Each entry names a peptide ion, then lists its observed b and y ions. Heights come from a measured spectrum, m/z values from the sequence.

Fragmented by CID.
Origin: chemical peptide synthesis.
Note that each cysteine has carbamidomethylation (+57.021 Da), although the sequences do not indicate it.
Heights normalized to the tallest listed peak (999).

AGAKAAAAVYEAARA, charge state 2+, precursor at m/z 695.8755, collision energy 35
200.103 <20> [b(3)] / 246.156 <20> [y(2)] / 271.158 <100> [b(7)(2+)] / 317.193 <30> [y(3)] / 328.198 <30> [b(4)] / 388.230 <130> [y(4)] / 399.235 <100> [b(5)] / 470.272 <230> [b(6)] / 496.762 <20> [y(10)(2+)] / 502.264 <10> [b(11)(2+)]
517.273 <100> [y(5)] / 541.309 <200> [b(7)] / 596.328 <40> [y(12)(2+)] / 612.346 <130> [b(8)] / 651.352 <350> [b(14)(2+)] / 660.357 <230> [y(14)(2+)] / 680.336 <310> [y(6)] / 711.415 <130> [b(9)] / 779.405 <390> [y(7)] / 850.442 <599> [y(8)]
874.478 <50> [b(10)] / 921.479 <949> [y(9)] / 992.516 <999> [y(10)] / 1003.521 <80> [b(11)] / 1074.558 <30> [b(12)] / 1145.595 <20> [b(13)] / 1191.648 <10> [y(12)]

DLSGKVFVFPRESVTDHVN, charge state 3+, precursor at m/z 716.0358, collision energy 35
369.188 <41> [y(3)] / 484.215 <20> [y(4)] / 501.267 <41> [b(5)] / 577.283 <41> [y(10)(2+)] / 585.263 <41> [y(5)] / 600.335 <143> [b(6)] / 623.851 <61> [b(11)(2+)] / 650.818 <41> [y(11)(2+)] / 684.331 <20> [y(6)] / 688.372 <20> [b(12)(2+)]
700.352 <41> [y(12)(2+)] / 747.404 <41> [b(7)] / 773.886 <245> [y(13)(2+)] / 781.422 <41> [b(14)(2+)] / 823.420 <347> [y(14)(2+)] / 831.946 <122> [b(15)(2+)] / 846.472 <61> [b(8)] / 887.468 <41> [y(15)(2+)] / 889.460 <999> [b(16)(2+)] / 900.406 <20> [y(8)]
915.979 <102> [y(16)(2+)] / 957.989 <632> [b(17)(2+)] / 959.495 <122> [y(17)(2+)] / 993.540 <41> [b(9)] / 1007.523 <20> [b(18)(2+)]

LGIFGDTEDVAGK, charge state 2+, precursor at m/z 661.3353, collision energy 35
204.134 <30> [y(2)] / 275.171 <90> [y(3)] / 284.197 <150> [b(3)] / 374.240 <70> [y(4)] / 431.265 <90> [b(4)] / 488.287 <40> [b(5)] / 489.267 <70> [y(5)] / 519.741 <200> [y(10)(2+)] / 576.283 <200> [y(11)(2+)] / 603.314 <70> [b(6)]
604.793 <40> [y(12)(2+)] / 618.309 <80> [y(6)] / 704.361 <20> [b(7)] / 719.357 <180> [y(7)] / 833.404 <20> [b(8)] / 834.384 <240> [y(8)] / 891.405 <999> [y(9)] / 948.431 <70> [b(9)] / 1038.474 <839> [y(10)] / 1047.499 <80> [b(10)]
1118.536 <70> [b(11)] / 1151.558 <20> [y(11)] / 1175.558 <10> [b(12)] / 1208.579 <50> [y(12)]

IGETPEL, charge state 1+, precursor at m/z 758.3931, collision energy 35
261.145 <20> [y(2)] / 358.197 <999> [y(3)] / 401.203 <80> [b(4)] / 459.245 <130> [y(4)] / 498.256 <40> [b(5)] / 588.288 <20> [y(5)] / 627.298 <300> [b(6)] / 645.309 <80> [y(6)]

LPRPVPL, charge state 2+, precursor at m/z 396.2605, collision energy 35
229.155 <789> [y(2)] / 282.187 <20> [b(5)(2+)] / 330.713 <250> [b(6)(2+)] / 339.719 <90> [y(6)(2+)] / 367.245 <50> [b(3)] / 425.276 <30> [y(4)] / 563.366 <999> [b(5)] / 581.377 <30> [y(5)] / 678.430 <50> [y(6)]

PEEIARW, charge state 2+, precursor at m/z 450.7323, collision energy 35
205.097 <140> [y(1)] / 227.103 <350> [b(2)] / 348.687 <200> [b(6)(2+)] / 356.145 <220> [b(3)] / 361.198 <70> [y(2)] / 402.206 <10> [y(6)(2+)] / 432.235 <360> [y(3)] / 469.229 <70> [b(4)] / 540.266 <70> [b(5)] / 545.319 <300> [y(4)]
674.362 <999> [y(5)] / 696.367 <120> [b(6)] / 803.405 <250> [y(6)]

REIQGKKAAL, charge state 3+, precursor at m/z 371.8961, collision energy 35
132.102 <178> [y(1)] / 203.139 <48> [y(2)] / 264.150 <59> [b(4)(2+)] / 265.687 <12> [y(5)(2+)] / 286.151 <262> [b(2)] / 292.661 <48> [b(5)(2+)] / 294.197 <155> [y(6)(2+)] / 356.709 <999> [b(6)(2+)] / 358.227 <36> [y(7)(2+)] / 399.235 <476> [b(3)]
402.271 <119> [y(4)] / 414.769 <202> [y(8)(2+)] / 420.756 <119> [b(7)(2+)] / 456.275 <404> [b(8)(2+)] / 491.793 <785> [b(9)(2+)] / 527.294 <131> [b(4)] / 530.366 <59> [y(5)] / 584.315 <48> [b(5)] / 587.388 <369> [y(6)] / 712.410 <71> [b(6)]

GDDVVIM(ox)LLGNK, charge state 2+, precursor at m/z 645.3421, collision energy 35
261.156 <90> [y(2)] / 288.083 <80> [b(3)] / 318.177 <689> [y(3)] / 387.151 <140> [b(4)] / 431.261 <170> [y(4)] / 486.219 <300> [b(5)] / 544.345 <170> [y(5)] / 559.318 <40> [y(10)(2+)] / 599.304 <300> [b(6)] / 616.831 <100> [y(11)(2+)]
691.381 <250> [y(6)] / 746.339 <150> [b(7)] / 804.465 <450> [y(7)] / 859.423 <190> [b(8)] / 903.533 <400> [y(8)] / 972.507 <999> [b(9)] / 1002.602 <40> [y(9)] / 1029.529 <200> [b(10)] / 1143.571 <100> [b(11)]